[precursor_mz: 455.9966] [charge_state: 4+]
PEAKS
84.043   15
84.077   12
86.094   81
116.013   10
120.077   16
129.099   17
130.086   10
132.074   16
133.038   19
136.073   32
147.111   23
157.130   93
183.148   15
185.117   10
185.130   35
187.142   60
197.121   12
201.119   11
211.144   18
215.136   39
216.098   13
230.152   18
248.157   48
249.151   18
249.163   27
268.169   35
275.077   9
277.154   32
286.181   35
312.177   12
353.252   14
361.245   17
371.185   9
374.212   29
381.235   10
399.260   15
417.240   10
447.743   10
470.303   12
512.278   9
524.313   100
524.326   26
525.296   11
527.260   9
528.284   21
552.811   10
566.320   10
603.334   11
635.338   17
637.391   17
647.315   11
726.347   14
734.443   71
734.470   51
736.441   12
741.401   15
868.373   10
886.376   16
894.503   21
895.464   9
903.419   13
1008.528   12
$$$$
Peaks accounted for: y1 (147.111) | y2 (248.157) | y3 (361.245) | y4 (524.313) | y5 (637.391) | y6 (734.443) | y7^2+ (447.743) | y8 (1008.528) | b2 (185.130) | b3 (286.181) | b4 (399.260) | b5 (470.303) | y1-NH3 (130.086) | y2-H2O (230.152) | b3-H2O (268.169) | b6-H2O (566.320) | internal PL-CO (183.148) | internal PL (211.144) | internal TN (216.098) | internal LY (277.154) | Q-NH3 immonium (84.043) | L/I immonium (86.094) | Y immonium (136.073)
Proposed sequence: AITIANQTNC(+57.02)PLYITK
Chance of being right: 0.99
PTMs: carbamidomethylation on C10; Theoretical neutral mass: 1819.9502 Da; Error: +3.9 ppm; Explained intensity: 48%; Backbone bonds with an ion: 12 of 15; Protein: Dihydropyrimidinase-related protein 2 (DPYSL2, Q16555); Species: Homo sapiens; Observed mass: 1819.957 Da; Order taken from the database: A1-I2, N6-T8

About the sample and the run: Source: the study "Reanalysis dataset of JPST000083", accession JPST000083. The sample is from Homo sapiens. Conditions of this sample: strain: 414C2 induced pluripotent stem cell line; material: cells. Protease used: trypsin. For these measurements the instrument was TripleTOF 5600.